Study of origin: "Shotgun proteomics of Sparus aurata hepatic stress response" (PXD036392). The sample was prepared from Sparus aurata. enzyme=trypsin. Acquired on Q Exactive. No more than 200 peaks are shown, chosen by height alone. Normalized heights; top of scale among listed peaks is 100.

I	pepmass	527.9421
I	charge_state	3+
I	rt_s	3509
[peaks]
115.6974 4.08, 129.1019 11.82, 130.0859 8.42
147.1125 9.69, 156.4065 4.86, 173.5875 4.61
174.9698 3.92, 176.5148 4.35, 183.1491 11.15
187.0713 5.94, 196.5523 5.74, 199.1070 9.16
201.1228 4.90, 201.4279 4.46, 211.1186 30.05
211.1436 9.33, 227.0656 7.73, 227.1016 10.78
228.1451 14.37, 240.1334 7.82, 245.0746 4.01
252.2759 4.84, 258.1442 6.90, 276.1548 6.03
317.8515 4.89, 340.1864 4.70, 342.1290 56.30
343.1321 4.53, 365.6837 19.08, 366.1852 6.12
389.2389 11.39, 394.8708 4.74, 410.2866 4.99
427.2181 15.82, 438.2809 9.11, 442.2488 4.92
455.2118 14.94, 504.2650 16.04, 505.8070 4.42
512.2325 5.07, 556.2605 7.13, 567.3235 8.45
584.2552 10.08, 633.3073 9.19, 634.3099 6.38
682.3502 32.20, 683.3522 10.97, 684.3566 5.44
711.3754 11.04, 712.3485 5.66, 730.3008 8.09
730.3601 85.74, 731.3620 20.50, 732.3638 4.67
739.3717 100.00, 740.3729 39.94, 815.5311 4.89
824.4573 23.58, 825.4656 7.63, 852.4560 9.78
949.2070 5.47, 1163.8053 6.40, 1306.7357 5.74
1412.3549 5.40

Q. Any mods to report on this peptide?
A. No modifications to list.

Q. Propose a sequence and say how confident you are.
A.
1. ARPLEDGLPEDIEK, 99%

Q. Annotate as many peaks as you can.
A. 129.1019 (y1-H2O) | 130.0859 (y1-NH3) | 147.1125 (y1) | 183.1491 (internal PL-CO) | 199.1070 (internal PE-CO) | 211.1186 (b2-NH3) | 211.1436 (internal PL) | 227.0656 (internal ED-H2O) | 227.1016 (internal PE) | 228.1451 (b2) | 245.0746 (internal ED) | 258.1442 (y2-H2O) | 276.1548 (y2) | 340.1864 (internal PLE) | 342.1290 (internal PED) | 343.1321 (internal PED iso1) | 365.6837 (y6^2) | 366.1852 (y6^2 iso1) | 389.2389 (y3) | 410.2866 (a4) | 438.2809 (b4) | 455.2118 (internal PLED) | 504.2650 (y4) | 512.2325 (internal PLEDG) | 567.3235 (b5) | 584.2552 (internal PEDIE) | 633.3073 (y5) | 634.3099 (y5 iso1) | 682.3502 (b6) | 683.3522 (b6 iso1) | 684.3566 (b6 iso2) | 711.3754 (a7) | 712.3485 (y6-H2O) | 730.3601 (y6) | 731.3620 (y6 iso1) | 732.3638 (y6 iso2) | 739.3717 (b7) | 740.3729 (b7 iso1) | 824.4573 (a8) | 825.4656 (a8 iso1) | 852.4560 (b8)

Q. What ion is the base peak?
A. m/z 739.3717: b7, the first 7 residues (ARPLEDG), charge 1+.

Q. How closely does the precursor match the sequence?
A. Error in ppm: -0.1 (calculated m/z 527.9421).

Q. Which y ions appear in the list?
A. y1, y2, y3, y4, y5 and y6.